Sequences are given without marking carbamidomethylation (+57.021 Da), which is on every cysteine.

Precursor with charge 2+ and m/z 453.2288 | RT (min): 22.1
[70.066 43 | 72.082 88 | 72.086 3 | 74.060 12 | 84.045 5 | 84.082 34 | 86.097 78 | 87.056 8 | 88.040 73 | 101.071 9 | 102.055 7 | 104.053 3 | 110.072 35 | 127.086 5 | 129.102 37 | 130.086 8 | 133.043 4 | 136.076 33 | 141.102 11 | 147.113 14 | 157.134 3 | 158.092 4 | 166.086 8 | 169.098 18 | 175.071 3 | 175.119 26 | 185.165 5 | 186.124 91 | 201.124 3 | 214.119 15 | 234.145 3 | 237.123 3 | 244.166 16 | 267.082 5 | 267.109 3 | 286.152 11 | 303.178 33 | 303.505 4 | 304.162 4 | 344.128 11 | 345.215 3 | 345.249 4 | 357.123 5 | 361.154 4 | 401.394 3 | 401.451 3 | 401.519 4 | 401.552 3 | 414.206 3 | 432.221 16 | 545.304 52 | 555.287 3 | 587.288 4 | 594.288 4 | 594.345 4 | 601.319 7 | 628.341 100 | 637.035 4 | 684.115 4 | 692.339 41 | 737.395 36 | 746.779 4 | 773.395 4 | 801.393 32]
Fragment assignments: {"y5-CH4SO": 628.341, "a2": 186.124, "immonium V": 72.082, "immonium L/I": 86.097, "y4": 545.304, "y5": 692.339, "y2": 303.178, "y1": 175.119, "y3": 432.221, "b2": 214.119, "y2-NH3": 286.152, "b3-NH3": 344.128, "immonium Q": 101.071, "a1": 87.056, "immonium E": 102.055, "immonium E-H2O": 84.045, "y1-NH3": 158.092, "b3": 361.154, "y6-H2O": 773.395, "immonium M": 104.053, "y3-H2O": 414.206}
Peptide: NVM[+15.9949]LEQR (confidence 99%)
PTMs: oxidation on M3
Calculated monoisotopic mass: 904.4437 Da
Precursor error: -0.7 ppm
From protein: T-complex protein 1 subunit gamma (A0A3Q0KEY1)
Protein positions: 404-410
Taxon: Schistosoma mansoni
Precursor neutral mass: 904.443 Da

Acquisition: In terms of species, the sample is from Schistosoma mansoni. The sample: material: esophageal fragment; time: adult, 45 days after mouse infection. Enzymatic digestion was performed using trypsin.